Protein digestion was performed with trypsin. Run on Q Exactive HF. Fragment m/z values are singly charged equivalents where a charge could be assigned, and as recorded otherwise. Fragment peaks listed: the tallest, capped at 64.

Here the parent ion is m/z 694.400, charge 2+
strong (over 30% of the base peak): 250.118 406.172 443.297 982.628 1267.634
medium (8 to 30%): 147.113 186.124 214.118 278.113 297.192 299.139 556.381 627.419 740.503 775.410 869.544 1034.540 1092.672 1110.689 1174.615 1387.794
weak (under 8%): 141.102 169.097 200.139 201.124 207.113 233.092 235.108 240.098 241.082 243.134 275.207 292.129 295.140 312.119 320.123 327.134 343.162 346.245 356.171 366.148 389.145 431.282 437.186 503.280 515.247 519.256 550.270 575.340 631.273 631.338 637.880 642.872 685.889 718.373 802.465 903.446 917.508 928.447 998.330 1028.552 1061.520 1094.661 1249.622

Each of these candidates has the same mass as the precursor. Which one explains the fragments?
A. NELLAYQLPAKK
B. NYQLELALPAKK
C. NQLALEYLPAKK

B.

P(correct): 0.99
Fragment matches:
147.113 y1
275.207 y2
346.245 y3
443.297 y4
556.381 y5
627.419 y6
740.503 y7
869.544 y8
982.628 y9
1110.689 y10
278.113 b2
406.172 b3
519.256 b4
1092.672 y10-H2O
389.145 b3-NH3
631.273 b5-NH3
250.118 a2
685.889 parent-NH3^2+
1387.794 parent
141.102 internal PA-CO
169.097 internal PA
200.139 internal AK
243.134 internal LE
292.129 internal YQ
297.192 internal PAK